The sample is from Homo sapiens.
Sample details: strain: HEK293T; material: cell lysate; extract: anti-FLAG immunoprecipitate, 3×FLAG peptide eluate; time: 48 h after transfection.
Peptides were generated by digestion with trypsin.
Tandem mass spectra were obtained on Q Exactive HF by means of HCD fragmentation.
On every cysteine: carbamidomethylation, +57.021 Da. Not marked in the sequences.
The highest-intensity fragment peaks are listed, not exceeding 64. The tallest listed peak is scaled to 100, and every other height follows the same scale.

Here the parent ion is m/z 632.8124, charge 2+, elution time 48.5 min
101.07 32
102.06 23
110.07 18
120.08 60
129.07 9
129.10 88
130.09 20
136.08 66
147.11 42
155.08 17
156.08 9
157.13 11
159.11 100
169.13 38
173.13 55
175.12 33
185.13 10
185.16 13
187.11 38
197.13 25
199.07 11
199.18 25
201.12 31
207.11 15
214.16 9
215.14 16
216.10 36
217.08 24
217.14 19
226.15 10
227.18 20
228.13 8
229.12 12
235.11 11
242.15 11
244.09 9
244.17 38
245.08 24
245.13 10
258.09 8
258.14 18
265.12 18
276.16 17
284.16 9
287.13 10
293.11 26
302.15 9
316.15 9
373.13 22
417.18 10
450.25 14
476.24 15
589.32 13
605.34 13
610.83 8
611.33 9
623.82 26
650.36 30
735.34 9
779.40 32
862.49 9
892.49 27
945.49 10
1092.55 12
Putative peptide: DEQLESLFQR
Confidence: 99%
Alternatives: none
PTMs: none; Elemental formula: C54H85N15O20; Monoisotopic mass: 1263.6095 Da; Backbone bonds with an ion: 6 of 9; Taxon: Homo sapiens; Order taken from the database: D1-E2, S6-L7, F8-Q9
Assignments:
m/z 175.12: y1
m/z 450.25: y3
m/z 650.36: y5
m/z 779.40: y6
m/z 892.49: y7
m/z 245.08: b2
m/z 373.13: b3
m/z 217.08: a2
m/z 101.07: Q immonium
m/z 102.06: E immonium
m/z 120.08: F immonium